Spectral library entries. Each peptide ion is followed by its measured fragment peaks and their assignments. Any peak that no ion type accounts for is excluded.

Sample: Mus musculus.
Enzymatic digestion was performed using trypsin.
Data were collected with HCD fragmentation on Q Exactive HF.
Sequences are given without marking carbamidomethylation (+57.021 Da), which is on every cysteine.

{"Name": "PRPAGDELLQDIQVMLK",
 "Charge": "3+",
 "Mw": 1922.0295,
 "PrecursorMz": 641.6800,
 "moz": [129.102, 130.086, 147.112, 169.096, 200.138, 201.123, 228.134, 229.116, 231.116, 242.150, 244.092, 254.160, 260.197, 297.653, 341.146, 341.218, 357.174, 359.172, 362.173, 391.236, 418.715, 456.242, 478.763, 490.301, 594.297, 596.799, 601.335, 618.367, 695.346, 723.338, 731.446, 808.425, 836.422, 846.473, 921.510, 949.503, 956.515, 957.507, 974.531, 1087.612, 1192.600, 1193.600],
 "intensity": [1175, 1281, 2253, 239, 244, 737, 535, 352, 251, 1471, 1229, 1997, 1730, 1295, 277, 340, 2712, 258, 2092, 2340, 1342, 1831, 681, 1794, 4143, 681, 854, 1196, 764, 10000, 1528, 2754, 8462, 3328, 1587, 2051, 526, 1975, 3076, 1216, 291, 333],
 "annotation": ["y(1)-H2O", "y(1)-NH3", "y(1)", "int(PA)", "int(QV-CO)", "int(DI-CO)", "int(QV)", "int(DI)", "int(VM)", "int(LQ)", "int(QD)", "b(2)", "y(2)", "b(6)^2+", "int(PAGD)", "int(IQV)", "int(LQD)", "int(QVM)", "b(7)^2+", "y(3)", "b(8)^2+", "int(DIQV)", "y(8)-H2O^2+", "y(4)", "b(6)", "b(11)^2+", "y(5)-NH3", "y(5)", "a(7)", "b(7)", "y(6)", "a(8)", "b(8)", "y(7)", "a(9)", "b(9)", "y(8)-H2O", "y(8)-NH3", "y(8)", "y(9)", "b(11)", "b(11) iso1"]}
Match probability: 0.99

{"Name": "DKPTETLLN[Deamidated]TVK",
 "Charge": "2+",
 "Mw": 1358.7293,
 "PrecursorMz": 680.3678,
 "moz": [129.102, 130.086, 147.112, 226.117, 227.101, 244.129, 246.180, 328.150, 347.228, 462.254, 542.278, 558.811, 575.336, 688.422, 789.467, 918.509, 1019.557, 1116.610],
 "intensity": [10000, 1271, 3052, 3496, 301, 1290, 945, 651, 1735, 2390, 541, 1509, 1161, 565, 1145, 1311, 2003, 4521],
 "annotation": ["y(1)-H2O", "y(1)-NH3", "y(1)", "b(2)-H2O", "b(2)-NH3", "b(2)", "y(2)", "b(6)-NH3^2+", "y(3)", "y(4)", "int(PTETL)", "y(10)^2+", "y(5)", "y(6)", "y(7)", "y(8)", "y(9)", "y(10)"]}
Match probability: 0.99

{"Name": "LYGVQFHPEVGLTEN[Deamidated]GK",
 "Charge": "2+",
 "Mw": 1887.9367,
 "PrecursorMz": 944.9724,
 "moz": [120.081, 129.102, 130.086, 136.075, 147.113, 186.123, 204.133, 228.133, 249.159, 277.155, 285.155, 319.159, 334.175, 430.190, 448.208, 465.230, 549.250, 708.363, 719.355, 720.348, 728.855, 800.405, 845.431, 1026.497, 1044.514, 1071.537, 1181.569, 1227.611, 1328.628, 1340.678],
 "intensity": [1124, 7783, 850, 3928, 3154, 641, 7637, 665, 3914, 2290, 855, 2830, 4438, 660, 2537, 610, 2527, 598, 2386, 659, 829, 842, 3787, 1013, 10000, 649, 3123, 702, 2361, 840],
 "annotation": ["imm(F)", "y(1)-H2O", "y(1)-NH3", "imm(Y)", "y(1)", "y(2)-H2O", "y(2)", "int(VQ)", "a(2)", "b(2)", "int(GVQ)", "y(3)", "b(3)", "y(4)-H2O", "y(4)", "y(9)-H2O^2+", "y(5)", "b(6)", "y(7)", "y(13)-NH3^2+", "y(13)^2+", "y(8)-H2O", "b(7)", "y(10)-H2O", "y(10)", "b(9)", "y(11)", "b(11)", "y(12)", "b(12)"]}
Match probability: 0.99